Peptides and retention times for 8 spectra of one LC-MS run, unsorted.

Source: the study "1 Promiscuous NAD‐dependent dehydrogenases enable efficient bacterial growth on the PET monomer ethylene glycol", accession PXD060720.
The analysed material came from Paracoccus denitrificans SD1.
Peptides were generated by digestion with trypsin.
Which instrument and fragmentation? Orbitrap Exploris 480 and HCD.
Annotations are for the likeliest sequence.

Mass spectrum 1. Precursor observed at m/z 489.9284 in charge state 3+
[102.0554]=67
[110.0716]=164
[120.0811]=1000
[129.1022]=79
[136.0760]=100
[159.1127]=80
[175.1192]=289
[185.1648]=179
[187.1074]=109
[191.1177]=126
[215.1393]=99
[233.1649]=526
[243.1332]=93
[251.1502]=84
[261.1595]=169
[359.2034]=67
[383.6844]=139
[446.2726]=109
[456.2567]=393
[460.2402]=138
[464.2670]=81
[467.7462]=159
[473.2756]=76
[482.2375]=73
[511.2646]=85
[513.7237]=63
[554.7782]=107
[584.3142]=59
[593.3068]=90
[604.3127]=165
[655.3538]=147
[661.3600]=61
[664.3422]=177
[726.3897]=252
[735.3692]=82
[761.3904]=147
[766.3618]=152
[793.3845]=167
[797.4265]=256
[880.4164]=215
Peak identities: 175.12 -> y1+ +R, 359.20 -> y3+ +PS, 456.26 -> y4+ +P, 584.31 -> y5+ +Q, 655.35 -> y6+ +A, 726.39 -> y7+ +A, 797.43 -> y8+ +A, 467.75 -> y9++ +H, 511.26 -> y10++ +S, 554.78 -> y11++ +S, 604.31 -> y12++ +V, 261.16 -> b2+ +FL, 233.16 -> a2+, 110.07 -> immonium H, 120.08 -> immonium F
Sequence: FLVSSHAAAQPPSR
Conf.: 99%
Looks chimeric with: VSEAEAFAR, 2+, precursor 490.25. Ions: 187.11 -> b2+, 593.31 -> y5+, 664.34 -> y6+, 793.38 -> y7+, 880.42 -> y8+
RT: 27.5 min

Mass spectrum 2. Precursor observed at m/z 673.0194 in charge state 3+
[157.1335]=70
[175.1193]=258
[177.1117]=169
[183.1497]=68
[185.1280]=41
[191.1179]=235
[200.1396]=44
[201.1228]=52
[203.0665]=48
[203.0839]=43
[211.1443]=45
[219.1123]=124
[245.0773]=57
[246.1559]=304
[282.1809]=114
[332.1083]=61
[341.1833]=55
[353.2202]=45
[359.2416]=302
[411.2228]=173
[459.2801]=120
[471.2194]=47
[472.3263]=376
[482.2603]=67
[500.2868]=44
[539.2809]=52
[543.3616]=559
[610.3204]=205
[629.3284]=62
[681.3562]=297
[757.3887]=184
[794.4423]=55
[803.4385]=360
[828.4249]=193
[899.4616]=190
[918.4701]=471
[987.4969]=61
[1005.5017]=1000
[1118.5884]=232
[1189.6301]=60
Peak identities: 175.12 -> y1+ +R, 246.16 -> y2+ +A, 359.24 -> y3+ +I, 472.33 -> y4+ +L, 543.36 -> y5+ +A, 803.44 -> y7+ +EM, 918.47 -> y8+ +D, 1005.50 -> y9+ +S, 1118.59 -> y10+ +L, 1189.63 -> y11+ +A, 219.11 -> b2+ +FA, 500.29 -> b5+ +PLA, 629.33 -> b6+ +E, 757.39 -> b8+ +AG, 828.42 -> b9+ +A, 899.46 -> b10+ +A, 987.50 -> y9-H2O+, 191.12 -> a2+, 157.13 -> internal LA-CO, 183.15 -> internal PL-CO, 185.13 -> internal LA, 201.12 -> internal LS, 203.07 -> internal SD, 203.08 -> internal MA, 211.14 -> internal PL, 245.08 -> internal DE, 282.18 -> internal APL, 332.11 -> internal SDE, 353.22 -> internal APLA, 411.22 -> internal PLAE, 482.26 -> internal PLAEA, 539.28 -> internal PLAEAG
Sequence: FAPLAEAGAALSDEMALIAR
Conf.: 99%
RT: 112.1 min

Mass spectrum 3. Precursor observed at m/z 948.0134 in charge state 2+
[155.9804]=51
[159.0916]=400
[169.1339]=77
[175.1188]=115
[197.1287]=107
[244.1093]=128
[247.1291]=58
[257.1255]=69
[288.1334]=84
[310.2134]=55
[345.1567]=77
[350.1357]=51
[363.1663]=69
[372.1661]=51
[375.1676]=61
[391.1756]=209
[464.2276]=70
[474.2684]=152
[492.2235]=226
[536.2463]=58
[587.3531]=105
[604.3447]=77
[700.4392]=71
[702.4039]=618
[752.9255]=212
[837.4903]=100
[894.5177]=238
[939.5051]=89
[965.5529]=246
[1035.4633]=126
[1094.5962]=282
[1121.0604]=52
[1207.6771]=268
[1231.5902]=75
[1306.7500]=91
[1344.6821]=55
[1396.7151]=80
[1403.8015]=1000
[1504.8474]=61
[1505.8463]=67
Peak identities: 175.12 -> y1+ +R, 474.27 -> y4+ +GLE, 587.35 -> y5+ +I, 700.44 -> y6+ +I, 837.49 -> y7+ +H, 894.52 -> y8+ +G, 965.55 -> y9+ +A, 1094.60 -> y10+ +E, 1207.68 -> y11+ +L, 604.34 -> y11++, 1306.75 -> y12+ +V, 1403.80 -> y13+ +P, 702.40 -> y13++, 1504.85 -> y14+ +T, 752.93 -> y14++, 391.18 -> b3+ +FGW, 492.22 -> b4+ +T, 464.23 -> a4+, 939.51 -> precursor-NH3++, 169.13 -> internal PV-CO, 197.13 -> internal PV, 288.13 -> internal WT, 310.21 -> internal PVL, 345.16 -> internal GWT, 159.09 -> immonium W, 1505.85 -> y14+ isotope
Sequence: FGWTPVLEAGHIIGLER
Conf.: 99%
Looks chimeric with: GWQQPSDHVPVLASFDL, 2+, precursor 948.47. Ions: 244.11 -> b2+, 247.13 -> y2+, 372.17 -> b3+, 1035.46 -> b9+, 1231.59 -> b11+, 1396.72 -> y13+
RT: 97.2 min

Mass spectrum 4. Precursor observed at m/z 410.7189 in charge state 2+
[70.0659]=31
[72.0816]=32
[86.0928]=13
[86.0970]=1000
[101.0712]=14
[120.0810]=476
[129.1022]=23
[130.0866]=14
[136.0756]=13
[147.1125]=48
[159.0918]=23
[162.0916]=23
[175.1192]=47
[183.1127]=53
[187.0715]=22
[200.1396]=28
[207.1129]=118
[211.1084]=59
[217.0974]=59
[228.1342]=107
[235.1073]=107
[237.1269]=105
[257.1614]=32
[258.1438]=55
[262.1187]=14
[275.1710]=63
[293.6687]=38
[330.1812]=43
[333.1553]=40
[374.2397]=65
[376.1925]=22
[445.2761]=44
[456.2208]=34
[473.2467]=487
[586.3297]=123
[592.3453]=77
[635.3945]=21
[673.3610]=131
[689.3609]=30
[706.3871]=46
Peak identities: 175.12 -> y1+ +R, 376.19 -> y3+ +NS, 473.25 -> y4+ +P, 237.13 -> y4++, 586.33 -> y5+ +L, 293.67 -> y5++, 673.36 -> y6+ +S, 235.11 -> b2+ +FS, 456.22 -> y4-NH3+, 217.10 -> b2-H2O+, 330.18 -> b3-H2O+, 207.11 -> a2+, 70.07 -> immonium P, 86.10 -> immonium L/I, 120.08 -> immonium F
Sequence: FSLPNSR
Conf.: 99%
Looks chimeric with: LNFAVQK, 2+, precursor 410.24. Ions: 147.11 -> y1+, 228.13 -> b2+, 275.17 -> y2+, 374.24 -> y3+, 445.28 -> y4+, 592.35 -> y5+, 706.39 -> y6+
RT: 32.9 min

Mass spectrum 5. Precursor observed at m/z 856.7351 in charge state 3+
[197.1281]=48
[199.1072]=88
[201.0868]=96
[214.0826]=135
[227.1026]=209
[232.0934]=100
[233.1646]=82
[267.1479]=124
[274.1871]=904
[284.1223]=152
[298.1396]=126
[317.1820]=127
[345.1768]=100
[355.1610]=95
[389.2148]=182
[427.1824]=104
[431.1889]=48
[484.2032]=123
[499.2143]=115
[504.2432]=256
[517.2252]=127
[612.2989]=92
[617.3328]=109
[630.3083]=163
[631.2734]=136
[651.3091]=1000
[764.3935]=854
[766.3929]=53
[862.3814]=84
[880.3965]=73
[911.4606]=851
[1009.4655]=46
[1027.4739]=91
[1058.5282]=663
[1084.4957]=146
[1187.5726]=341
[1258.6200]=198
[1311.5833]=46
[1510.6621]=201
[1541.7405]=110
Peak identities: 274.19 -> y2+ +VR, 389.21 -> y3+ +D, 504.24 -> y4+ +D, 651.31 -> y5+ +F, 764.39 -> y6+ +L, 911.46 -> y7+ +F, 1058.53 -> y8+ +F, 1187.57 -> y9+ +E, 1258.62 -> y10+ +A, 1541.74 -> y13+ +GPE, 232.09 -> b3+ +SSG, 345.18 -> b4+ +I, 517.23 -> b6+ +GD, 630.31 -> b7+ +I, 880.40 -> b9+ +SY, 1027.47 -> b10+ +F, 1084.50 -> b11+ +G, 1510.66 -> b15+, 214.08 -> b3-H2O+, 499.21 -> b6-H2O+, 612.30 -> b7-H2O+, 1009.47 -> b10-H2O+, 317.18 -> a4+, 199.11 -> internal PE-CO, 201.09 -> internal EA, 227.10 -> internal PE, 284.12 -> internal GPE, 298.14 -> internal PEA, 355.16 -> internal GPEA, 427.18 -> internal PEAE, 431.19 -> internal FGPE
Sequence: SSGIGDISYFGPEAEFFLFDDVR
Conf.: 99%
RT: 113.3 min

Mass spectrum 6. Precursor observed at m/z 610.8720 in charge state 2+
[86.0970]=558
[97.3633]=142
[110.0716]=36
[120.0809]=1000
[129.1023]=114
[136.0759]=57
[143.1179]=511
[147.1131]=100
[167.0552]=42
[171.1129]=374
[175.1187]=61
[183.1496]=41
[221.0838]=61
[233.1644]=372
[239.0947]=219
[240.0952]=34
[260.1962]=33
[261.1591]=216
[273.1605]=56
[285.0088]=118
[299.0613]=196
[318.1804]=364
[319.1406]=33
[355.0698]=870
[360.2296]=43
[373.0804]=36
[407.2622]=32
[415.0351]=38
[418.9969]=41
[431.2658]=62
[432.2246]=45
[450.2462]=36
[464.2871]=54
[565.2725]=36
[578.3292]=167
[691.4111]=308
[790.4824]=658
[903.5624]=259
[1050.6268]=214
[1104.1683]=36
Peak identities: 147.11 -> y1+ +K, 260.20 -> y2+ +I, 407.26 -> y3+ +F, 464.29 -> y4+ +G, 578.33 -> y5+ +N, 691.41 -> y6+ +L, 790.48 -> y7+ +V, 903.56 -> y8+ +I, 1050.63 -> y9+ +F, 171.11 -> b2+ +AV, 318.18 -> b3+ +F, 431.27 -> b4+ +I, 129.10 -> y1-H2O+, 143.12 -> a2+, 233.16 -> internal FI-CO, 261.16 -> internal FI, 319.14 -> internal NGF, 360.23 -> internal VFI, 432.22 -> internal LNGF, 86.10 -> immonium L/I, 120.08 -> immonium F
Sequence: AVFIVLNGFIK
Conf.: 99%
RT: 97.6 min

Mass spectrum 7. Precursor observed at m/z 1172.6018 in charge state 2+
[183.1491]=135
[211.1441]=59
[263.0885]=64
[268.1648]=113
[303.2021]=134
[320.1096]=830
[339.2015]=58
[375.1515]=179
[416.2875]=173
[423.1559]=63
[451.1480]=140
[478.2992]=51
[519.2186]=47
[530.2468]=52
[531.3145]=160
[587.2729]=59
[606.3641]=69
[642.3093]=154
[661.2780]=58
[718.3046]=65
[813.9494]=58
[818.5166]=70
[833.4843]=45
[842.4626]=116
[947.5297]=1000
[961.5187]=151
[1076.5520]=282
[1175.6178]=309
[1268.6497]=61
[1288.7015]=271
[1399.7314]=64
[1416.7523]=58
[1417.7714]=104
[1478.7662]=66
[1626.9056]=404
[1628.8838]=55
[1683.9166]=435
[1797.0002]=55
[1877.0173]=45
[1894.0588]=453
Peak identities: 303.20 -> y3+ +GVK, 416.29 -> y4+ +L, 531.31 -> y5+ +D, 961.52 -> y9+, 1076.55 -> y10+ +D, 1175.62 -> y11+ +V, 1288.70 -> y12+ +L, 1416.75 -> y13+ +Q, 1626.91 -> y15+ +PL, 813.95 -> y15++, 1683.92 -> y16+ +G, 842.46 -> y16++, 1797.00 -> y17+ +L, 1894.06 -> y18+ +P, 947.53 -> y18++, 263.09 -> b2+ +MM, 320.11 -> b3+ +G, 451.15 -> b4+ +M, 661.28 -> b6+ +PL, 718.30 -> b7+ +G, 1268.65 -> b12+, 1399.73 -> y13-NH3+, 1877.02 -> y18-NH3+, 423.16 -> a4+, 183.15 -> internal PL-CO, 211.14 -> internal PL, 268.16 -> internal PLG, 339.20 -> internal PLQ, 478.30 -> internal PLGPL, 606.36 -> internal PLGPLQ
Sequence: MMGMPLGPLQLVDETSIDLGVK
Conf.: 99%
RT: 113.5 min

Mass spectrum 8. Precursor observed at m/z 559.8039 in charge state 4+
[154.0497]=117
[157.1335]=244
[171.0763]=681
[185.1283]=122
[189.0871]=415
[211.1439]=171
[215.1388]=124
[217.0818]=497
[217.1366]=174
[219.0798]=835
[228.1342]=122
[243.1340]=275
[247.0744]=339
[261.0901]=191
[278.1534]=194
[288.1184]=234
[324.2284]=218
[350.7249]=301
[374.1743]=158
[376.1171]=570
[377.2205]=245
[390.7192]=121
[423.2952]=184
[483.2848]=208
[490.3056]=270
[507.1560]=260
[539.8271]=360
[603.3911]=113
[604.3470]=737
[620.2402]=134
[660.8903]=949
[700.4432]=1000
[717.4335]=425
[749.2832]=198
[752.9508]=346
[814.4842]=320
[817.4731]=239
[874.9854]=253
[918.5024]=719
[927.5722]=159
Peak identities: 483.28 -> y8++, 539.83 -> y9++ +L, 604.35 -> y10++ +E, 660.89 -> y11++ +L, 717.43 -> y12++ +L, 752.95 -> y13++ +A, 817.47 -> y14++ +E, 874.99 -> y15++ +D, 918.50 -> y16++ +S, 217.08 -> b2+ +SE, 288.12 -> b3+ +A, 189.09 -> a2+, 157.13 -> internal AL-CO, 185.13 -> internal AL, 215.14 -> internal LE-CO, 243.13 -> internal LE
Sequence: SEALSDEALLELAEHIALRR
Conf.: 99%
RT: 105.0 min